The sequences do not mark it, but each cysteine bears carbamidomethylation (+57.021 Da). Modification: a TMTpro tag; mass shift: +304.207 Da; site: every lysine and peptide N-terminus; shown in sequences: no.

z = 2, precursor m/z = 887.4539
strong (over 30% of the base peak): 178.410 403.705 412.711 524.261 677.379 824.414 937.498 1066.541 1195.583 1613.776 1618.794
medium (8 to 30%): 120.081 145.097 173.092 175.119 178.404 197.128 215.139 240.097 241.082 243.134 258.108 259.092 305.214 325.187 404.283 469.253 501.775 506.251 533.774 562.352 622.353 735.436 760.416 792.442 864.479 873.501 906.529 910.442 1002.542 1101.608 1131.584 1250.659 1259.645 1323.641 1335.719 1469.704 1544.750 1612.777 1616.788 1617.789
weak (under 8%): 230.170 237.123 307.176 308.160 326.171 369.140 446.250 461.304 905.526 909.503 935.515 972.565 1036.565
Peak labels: 237.123: y_2 +AF | 404.283: b_1 +V | 461.304: b_2 +G | 562.352: b_3 +T | 677.379: b_4 +D | 824.414: b_5 +M(+15.99) | 937.498: b_6 +L | 1066.541: b_7 +E | 1195.583: b_8 +E | 1323.641: b_9 +Q | 760.416: b_5-CH4SO | 873.501: b_6-CH4SO | 1002.542: b_7-CH4SO | 1131.584: b_8-CH4SO | 1259.645: b_9-CH4SO | 909.503: a_6 | 120.081: imm. F | 305.214: whole tag
Candidates, best first:
1. VGTDM(+15.99)LEEQITAF	0.90
Modified residues: oxidation on M5
Precursor error: +5.9 ppm
Explained intensity: 36%
Backbone bonds with an ion: 10 of 12

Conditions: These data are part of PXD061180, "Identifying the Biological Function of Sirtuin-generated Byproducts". The sample under study is from Homo sapiens. Recorded for this sample: strain: HCT116; material: cell lysate; extract: soluble fraction after 48-58 °C heat gradient; multiplexed treatments: water control, O-acetyl-ADP-ribose, ADP-ribose, nicotinamide, NAD, AMP (1 mM each). Proteins were cut into peptides with trypsin. Instrument used: Orbitrap Fusion Lumos. Fragmentation used: HCD.